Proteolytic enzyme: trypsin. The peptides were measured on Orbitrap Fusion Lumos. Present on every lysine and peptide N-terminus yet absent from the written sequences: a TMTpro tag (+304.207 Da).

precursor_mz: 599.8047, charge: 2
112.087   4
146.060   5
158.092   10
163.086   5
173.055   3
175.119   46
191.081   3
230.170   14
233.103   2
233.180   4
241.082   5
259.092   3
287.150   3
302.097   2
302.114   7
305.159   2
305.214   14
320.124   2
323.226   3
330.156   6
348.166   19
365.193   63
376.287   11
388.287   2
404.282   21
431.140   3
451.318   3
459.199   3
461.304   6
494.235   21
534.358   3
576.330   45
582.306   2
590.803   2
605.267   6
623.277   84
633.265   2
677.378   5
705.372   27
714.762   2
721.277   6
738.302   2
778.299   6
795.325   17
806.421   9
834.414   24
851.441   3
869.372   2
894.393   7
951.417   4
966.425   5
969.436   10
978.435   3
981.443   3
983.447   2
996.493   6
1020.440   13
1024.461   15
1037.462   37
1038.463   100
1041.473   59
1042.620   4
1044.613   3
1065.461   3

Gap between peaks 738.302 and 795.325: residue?
That is a gap of 57.023, so it matches glycine (G) (residue mass 57.021).

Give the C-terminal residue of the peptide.
Arginine, written R.

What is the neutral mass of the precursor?
Neutral mass: 1197.595 Da; formula: (m/z − 1.00728) × 2.

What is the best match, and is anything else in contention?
{"VGDEEW[Trp->Kynurenin]R": 0.90}

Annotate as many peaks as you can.
| m/z | ion |
|---|---|
| 623.277 | y4 |
| 365.193 | y2 |
| 175.119 | y1 |
| 576.330 | b3 |
| 705.372 | b4 |
| 834.414 | b5 |
| 494.235 | y3 |
| 404.282 | b1 |
| 348.166 | y2-NH3 |
| 795.325 | y6 |
| 305.214 | cleaved tag |
| 376.287 | a1 |
| 158.092 | y1-NH3 |
| 806.421 | a5 |
| 302.114 | EW[Trp->Kynurenin]-H2O internal |
| 778.299 | y6-NH3 |
| 461.304 | b2 |
| 605.267 | y4-H2O |
| 721.277 | y5-NH3 |
| 241.082 | EE-H2O internal |
| 677.378 | a4 |
| 112.087 | R-NH3 immonium |
| 259.092 | EE internal |
| 173.055 | GD internal |
| 431.140 | GDEE internal |
| 590.803 | parent-H2O++ |
| 738.302 | y5 |
| 320.124 | EW[Trp->Kynurenin] internal |
| 302.097 | GDE internal |

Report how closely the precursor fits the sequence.
With a calculated m/z of 599.8048, the error comes to -0.2 ppm.